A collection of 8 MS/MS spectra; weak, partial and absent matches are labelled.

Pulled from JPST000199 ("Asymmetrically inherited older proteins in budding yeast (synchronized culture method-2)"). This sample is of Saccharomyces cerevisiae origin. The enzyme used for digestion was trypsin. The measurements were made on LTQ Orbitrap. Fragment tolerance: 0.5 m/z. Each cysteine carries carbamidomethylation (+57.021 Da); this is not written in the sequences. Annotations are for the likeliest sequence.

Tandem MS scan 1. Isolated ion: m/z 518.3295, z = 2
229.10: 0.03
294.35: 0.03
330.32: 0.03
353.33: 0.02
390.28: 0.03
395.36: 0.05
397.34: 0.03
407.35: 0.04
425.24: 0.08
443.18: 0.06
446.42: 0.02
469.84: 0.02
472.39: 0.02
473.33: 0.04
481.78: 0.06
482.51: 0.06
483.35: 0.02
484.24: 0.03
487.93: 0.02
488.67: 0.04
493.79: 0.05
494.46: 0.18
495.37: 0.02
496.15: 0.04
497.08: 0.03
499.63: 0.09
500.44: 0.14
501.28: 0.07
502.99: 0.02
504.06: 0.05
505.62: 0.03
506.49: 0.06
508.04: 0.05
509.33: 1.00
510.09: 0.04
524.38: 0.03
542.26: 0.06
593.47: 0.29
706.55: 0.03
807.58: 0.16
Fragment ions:
- 294.35: y2
- 407.35: y3
- 494.46: y4
- 593.47: y5
- 706.55: y6
- 807.58: y7
- 229.10: b2
- 330.32: b3
- 390.28: y3-NH3
- 425.24: b4-H2O
- 524.38: b5-H2O
- 509.33: precursor-H2O(2+)
- 495.37: y4+i
Call: IDTIVSILR[Label:13C(6)] (confidence 99%)

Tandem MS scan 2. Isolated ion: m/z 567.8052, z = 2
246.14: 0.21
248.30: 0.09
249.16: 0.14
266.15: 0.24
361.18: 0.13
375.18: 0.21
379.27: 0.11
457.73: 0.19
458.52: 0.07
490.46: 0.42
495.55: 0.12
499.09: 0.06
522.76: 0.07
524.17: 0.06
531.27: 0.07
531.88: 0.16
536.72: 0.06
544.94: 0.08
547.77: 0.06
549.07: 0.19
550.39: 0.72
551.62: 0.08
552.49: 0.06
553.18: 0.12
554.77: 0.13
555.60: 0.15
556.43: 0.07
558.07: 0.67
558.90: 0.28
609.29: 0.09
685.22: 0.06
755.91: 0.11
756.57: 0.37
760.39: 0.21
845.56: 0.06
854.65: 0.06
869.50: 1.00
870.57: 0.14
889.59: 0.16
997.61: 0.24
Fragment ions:
- 609.29: y5
- 756.57: y6
- 869.50: y7
- 997.61: y8
- 266.15: b2
- 379.27: b3
- 490.46: y8-H2O(2+)
- 249.16: b2-NH3
- 361.18: b3-H2O
- 870.57: y7+i
Call: HQIFLDEAR[Label:13C(6)] (confidence 99%)

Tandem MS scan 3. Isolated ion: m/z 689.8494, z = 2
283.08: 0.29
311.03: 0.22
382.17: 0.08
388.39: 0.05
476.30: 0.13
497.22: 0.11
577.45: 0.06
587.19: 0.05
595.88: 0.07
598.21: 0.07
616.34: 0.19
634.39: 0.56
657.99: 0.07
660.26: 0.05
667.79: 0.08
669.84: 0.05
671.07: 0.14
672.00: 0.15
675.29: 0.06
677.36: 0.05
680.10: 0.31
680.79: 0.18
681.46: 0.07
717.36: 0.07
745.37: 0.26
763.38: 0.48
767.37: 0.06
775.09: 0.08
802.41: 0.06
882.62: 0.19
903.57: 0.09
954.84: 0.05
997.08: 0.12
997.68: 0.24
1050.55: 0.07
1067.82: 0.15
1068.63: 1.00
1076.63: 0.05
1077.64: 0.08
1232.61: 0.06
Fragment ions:
- 882.62: y8
- 997.68: y9
- 1068.63: y10
- 311.03: b2
- 382.17: b3
- 497.22: b4
- 1050.55: y10-H2O
- 283.08: a2
- 680.79: precursor-H2O(2+)
Call: YFADLEGTTVEK[Label:13C(6)] (confidence 40%) / something unlisted (confidence 60%)

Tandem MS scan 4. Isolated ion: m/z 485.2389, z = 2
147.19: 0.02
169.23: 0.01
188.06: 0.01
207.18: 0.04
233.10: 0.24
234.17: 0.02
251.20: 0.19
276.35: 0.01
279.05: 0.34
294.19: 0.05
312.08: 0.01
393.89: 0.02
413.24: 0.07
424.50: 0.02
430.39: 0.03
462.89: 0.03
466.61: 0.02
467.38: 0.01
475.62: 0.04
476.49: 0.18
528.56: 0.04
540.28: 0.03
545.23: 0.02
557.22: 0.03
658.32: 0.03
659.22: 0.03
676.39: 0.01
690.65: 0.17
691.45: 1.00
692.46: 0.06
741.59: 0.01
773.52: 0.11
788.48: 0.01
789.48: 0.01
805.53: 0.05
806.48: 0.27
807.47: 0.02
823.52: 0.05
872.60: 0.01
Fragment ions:
- 413.24: y3
- 691.45: y5
- 806.48: y6
- 279.05: b2
- 557.22: b4
- 251.20: a2
- 476.49: precursor-H2O(2+)
- 692.46: y5+i
- 807.47: y6+i
Call: YDYDLFK[Label:13C(6)] (confidence 99%)

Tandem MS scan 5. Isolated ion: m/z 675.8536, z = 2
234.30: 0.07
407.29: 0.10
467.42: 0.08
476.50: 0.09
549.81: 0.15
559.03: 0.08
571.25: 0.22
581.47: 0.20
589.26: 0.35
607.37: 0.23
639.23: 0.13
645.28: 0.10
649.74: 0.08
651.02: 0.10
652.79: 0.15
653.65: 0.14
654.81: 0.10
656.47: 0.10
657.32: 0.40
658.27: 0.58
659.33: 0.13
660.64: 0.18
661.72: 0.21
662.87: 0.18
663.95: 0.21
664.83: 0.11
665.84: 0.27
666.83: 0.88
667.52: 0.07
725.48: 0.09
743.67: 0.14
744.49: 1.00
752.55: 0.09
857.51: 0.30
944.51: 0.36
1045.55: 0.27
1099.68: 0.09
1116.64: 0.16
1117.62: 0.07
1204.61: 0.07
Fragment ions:
- 467.42: y4
- 581.47: y5
- 744.49: y6
- 857.51: y7
- 944.51: y8
- 1045.55: y9
- 1116.64: y10
- 559.03: y10(2+)
- 407.29: b4
- 607.37: b6
- 1099.68: y10-NH3
- 549.81: y10-H2O(2+)
- 589.26: b6-H2O
- 666.83: precursor-H2O(2+)
- 1117.62: y10+i
Call: SFATSIYNNLSK[Label:13C(6)] (confidence 99%)

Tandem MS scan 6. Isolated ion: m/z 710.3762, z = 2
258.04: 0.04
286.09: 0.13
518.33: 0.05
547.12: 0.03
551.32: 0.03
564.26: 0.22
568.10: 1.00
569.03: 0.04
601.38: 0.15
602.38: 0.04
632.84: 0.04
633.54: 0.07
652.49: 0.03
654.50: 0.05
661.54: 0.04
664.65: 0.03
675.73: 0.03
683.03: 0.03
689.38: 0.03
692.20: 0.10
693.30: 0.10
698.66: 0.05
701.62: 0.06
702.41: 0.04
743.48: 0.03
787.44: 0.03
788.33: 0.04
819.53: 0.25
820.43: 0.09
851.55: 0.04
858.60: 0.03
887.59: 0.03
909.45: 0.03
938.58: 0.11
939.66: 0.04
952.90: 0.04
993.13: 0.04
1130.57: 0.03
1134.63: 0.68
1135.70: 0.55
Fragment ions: no assignments
Call: unidentified

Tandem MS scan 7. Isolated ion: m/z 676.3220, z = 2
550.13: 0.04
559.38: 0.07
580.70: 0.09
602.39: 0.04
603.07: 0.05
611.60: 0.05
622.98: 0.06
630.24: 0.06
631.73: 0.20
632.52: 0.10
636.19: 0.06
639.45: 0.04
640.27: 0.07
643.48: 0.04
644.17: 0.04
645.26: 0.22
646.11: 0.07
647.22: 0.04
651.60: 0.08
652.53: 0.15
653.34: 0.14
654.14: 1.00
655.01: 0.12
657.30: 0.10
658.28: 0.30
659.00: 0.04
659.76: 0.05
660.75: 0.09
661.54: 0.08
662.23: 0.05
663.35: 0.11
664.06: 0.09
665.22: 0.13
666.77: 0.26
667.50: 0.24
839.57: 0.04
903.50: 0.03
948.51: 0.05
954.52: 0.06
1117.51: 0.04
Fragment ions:
- 839.57: y7
- 954.52: y8
- 1117.51: y9
- 559.38: y9(2+)
- 667.50: precursor-H2O(2+)
Call: AYYDSCANILR[Label:13C(6)] (confidence 30%) / something unlisted (confidence 70%)

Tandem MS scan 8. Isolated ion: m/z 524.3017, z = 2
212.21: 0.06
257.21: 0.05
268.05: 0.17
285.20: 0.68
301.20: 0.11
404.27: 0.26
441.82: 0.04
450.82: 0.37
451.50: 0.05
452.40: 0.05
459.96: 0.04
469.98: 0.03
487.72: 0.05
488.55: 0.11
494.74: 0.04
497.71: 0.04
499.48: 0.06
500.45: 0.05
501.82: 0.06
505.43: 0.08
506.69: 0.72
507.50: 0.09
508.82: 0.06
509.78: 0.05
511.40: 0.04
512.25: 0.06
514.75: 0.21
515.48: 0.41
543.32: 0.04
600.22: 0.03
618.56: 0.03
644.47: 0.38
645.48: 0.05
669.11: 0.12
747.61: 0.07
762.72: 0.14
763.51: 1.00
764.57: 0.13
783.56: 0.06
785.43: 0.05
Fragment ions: no assignments
Call: none found